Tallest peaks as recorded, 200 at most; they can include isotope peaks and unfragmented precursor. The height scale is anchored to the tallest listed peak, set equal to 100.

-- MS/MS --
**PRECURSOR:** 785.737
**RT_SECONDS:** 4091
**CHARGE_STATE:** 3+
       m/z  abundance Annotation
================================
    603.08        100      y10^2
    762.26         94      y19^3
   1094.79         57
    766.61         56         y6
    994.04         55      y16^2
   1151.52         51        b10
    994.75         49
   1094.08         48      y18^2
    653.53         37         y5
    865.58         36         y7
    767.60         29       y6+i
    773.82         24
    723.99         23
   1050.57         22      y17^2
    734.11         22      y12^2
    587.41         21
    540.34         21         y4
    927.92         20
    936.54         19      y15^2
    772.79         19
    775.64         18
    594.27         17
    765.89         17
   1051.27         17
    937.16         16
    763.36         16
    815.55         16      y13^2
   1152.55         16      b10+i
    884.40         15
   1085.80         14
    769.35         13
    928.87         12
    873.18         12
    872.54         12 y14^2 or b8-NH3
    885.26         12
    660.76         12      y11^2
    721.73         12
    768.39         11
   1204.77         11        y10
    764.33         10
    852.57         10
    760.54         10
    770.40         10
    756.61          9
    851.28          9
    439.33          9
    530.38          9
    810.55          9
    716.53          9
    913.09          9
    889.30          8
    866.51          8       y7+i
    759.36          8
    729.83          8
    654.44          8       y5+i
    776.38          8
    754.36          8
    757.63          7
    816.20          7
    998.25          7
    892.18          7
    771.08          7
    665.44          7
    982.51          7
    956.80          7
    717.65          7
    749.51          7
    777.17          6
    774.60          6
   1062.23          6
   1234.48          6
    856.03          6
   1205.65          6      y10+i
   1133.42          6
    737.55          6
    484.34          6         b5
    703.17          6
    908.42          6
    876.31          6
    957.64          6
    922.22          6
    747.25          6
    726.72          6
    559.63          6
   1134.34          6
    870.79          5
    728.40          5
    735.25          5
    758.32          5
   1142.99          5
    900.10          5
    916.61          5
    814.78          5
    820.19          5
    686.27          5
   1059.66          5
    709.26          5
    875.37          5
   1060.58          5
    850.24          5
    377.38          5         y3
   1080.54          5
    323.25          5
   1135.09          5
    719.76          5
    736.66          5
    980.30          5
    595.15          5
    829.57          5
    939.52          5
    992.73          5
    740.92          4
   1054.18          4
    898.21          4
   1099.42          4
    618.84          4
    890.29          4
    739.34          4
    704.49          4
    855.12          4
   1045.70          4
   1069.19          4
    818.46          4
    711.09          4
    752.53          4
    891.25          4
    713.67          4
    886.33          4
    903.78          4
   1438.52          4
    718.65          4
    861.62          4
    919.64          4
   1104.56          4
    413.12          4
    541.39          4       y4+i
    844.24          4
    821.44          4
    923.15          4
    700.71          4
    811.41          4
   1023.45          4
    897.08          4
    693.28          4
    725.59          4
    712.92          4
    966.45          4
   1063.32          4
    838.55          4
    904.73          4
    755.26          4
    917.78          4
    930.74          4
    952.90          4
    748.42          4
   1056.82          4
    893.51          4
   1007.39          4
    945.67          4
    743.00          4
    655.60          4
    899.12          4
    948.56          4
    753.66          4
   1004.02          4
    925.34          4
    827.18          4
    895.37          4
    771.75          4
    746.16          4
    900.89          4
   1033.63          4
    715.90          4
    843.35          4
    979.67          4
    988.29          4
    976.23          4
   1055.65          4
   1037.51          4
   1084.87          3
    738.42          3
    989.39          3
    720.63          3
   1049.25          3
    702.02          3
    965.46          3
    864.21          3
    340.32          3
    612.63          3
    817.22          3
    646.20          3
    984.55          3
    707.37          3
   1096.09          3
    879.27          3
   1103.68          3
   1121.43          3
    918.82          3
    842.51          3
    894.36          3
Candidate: APSLDQNYFDPNKVIIYTTR
Conf.: 99%
Calculated monoisotopic mass: 2354.1907 Da
Explained intensity: 37%
Backbone bonds with an ion: 14 of 19
Observed mass: 2354.189 Da
Residues the ladder does not order: Q6-N7, P11-K13, T18-R20

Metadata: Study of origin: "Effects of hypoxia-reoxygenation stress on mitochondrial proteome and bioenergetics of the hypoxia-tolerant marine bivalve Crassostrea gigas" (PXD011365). The material is from Magallana gigas. Experimental condition: material: gill mitochondria. Digestion enzyme: trypsin. Fragmentation technique: CID. Fragment tolerance: 0.5 m/z.